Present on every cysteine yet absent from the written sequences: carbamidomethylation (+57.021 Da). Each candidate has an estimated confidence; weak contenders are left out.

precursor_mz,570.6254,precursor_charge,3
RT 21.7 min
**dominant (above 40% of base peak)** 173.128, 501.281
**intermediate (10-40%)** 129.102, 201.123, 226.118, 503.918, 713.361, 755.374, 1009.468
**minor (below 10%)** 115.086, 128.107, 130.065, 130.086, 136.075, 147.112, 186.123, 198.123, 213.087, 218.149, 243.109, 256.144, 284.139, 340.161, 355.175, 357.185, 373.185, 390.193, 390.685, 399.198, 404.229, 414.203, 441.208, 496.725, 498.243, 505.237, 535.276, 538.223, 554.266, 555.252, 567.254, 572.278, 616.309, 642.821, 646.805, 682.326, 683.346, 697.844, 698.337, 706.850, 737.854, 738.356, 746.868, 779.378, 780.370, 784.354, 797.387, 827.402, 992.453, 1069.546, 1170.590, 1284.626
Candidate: TVPQNTGGKNPDPWAK
Posterior probability: 99%
Elemental formula: C75H116N22O24
Theoretical neutral mass: 1708.8533 Da
Backbone bonds with an ion: 14 of 15
Source protein: Serotransferrin (TF, P02787)
Protein's organism: Homo sapiens
Observed mass: 1708.854 Da
Order not fixed by the main ion series: T1-V2
Fragment annotation: 173.128 -> a2; 501.281 -> y4; 226.118 -> int PQ; 129.102 -> y1-H2O; 201.123 -> b2; 755.374 -> b8; 713.361 -> y6; 503.918 -> y14+++; 218.149 -> y2; 147.112 -> y1; 284.139 -> int PW; 340.161 -> int PQN; 198.123 -> int PQ-CO; 357.185 -> y6++; 827.402 -> y7; 355.175 -> int PWA; 642.821 -> y12++; 1284.626 -> y12; 130.086 -> y1-NH3; 256.144 -> int PW-CO; 698.337 -> b7; 498.243 -> y9-NH3++; 213.087 -> int PD; 1069.546 -> y10; 404.229 -> y3; 555.252 -> int PQNTGG; 738.356 -> b14-H2O++ isotope; 441.208 -> int PQNT; 706.850 -> y13++; 746.868 -> b14++; 186.123 -> int GK; 1170.590 -> y11; 616.309 -> y5; 535.276 -> y10++; 697.844 -> y13-H2O++; 737.854 -> b14-H2O++; 243.109 -> int QN; 567.254 -> int PDPWA; 414.203 -> y7++

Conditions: The sample under study is from Homo sapiens. Sample details: material: urine; clinical group: healthy; extract: protein fraction (ultrafiltration retentate, digested); fraction: fraction 6; method: LC-MS/MS, Q Exactive. Fragmentation mode: HCD.